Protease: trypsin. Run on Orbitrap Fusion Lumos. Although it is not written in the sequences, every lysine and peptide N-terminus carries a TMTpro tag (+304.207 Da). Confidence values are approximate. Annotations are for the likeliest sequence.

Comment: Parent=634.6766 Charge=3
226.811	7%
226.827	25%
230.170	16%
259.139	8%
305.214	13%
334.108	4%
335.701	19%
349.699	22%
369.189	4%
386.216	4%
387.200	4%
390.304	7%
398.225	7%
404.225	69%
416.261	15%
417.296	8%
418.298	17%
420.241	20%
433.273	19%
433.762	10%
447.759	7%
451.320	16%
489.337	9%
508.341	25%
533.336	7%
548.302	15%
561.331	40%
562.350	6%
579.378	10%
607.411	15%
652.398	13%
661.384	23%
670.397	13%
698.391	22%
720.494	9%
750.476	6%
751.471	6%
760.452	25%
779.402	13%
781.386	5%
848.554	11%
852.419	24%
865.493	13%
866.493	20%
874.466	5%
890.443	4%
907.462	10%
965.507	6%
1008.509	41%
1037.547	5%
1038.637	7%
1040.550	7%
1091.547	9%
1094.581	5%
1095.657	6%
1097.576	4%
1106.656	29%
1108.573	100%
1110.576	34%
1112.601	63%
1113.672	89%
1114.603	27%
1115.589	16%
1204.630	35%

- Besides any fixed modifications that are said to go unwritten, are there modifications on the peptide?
  No modification to report.

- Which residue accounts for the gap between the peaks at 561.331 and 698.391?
  Observed 137.060, residue mass 137.059, matched to histidine (H).

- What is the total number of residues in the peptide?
  Peptide length = 13 residues.

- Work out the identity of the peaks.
  y3: 416.261
y6: 779.402
y7: 907.462
y8: 1008.509
y10: 1204.630
b1: 433.273
b2: 561.331
b3: 698.391
b3^2+: 349.699
b4^2+: 398.225
b5^2+: 447.759
y7-NH3: 890.443
a2: 533.336
a3: 670.397
cleaved tag: 305.214

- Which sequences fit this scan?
  1. QQHPVTQFTDQLR (confidence 0.99)
Probably co-isolated: IAYVDQTR/2 at m/z 635.36, with y3 404.225, b2 489.337, b3 652.398, b4 751.471, y6 781.386, y7 852.419, b5 866.493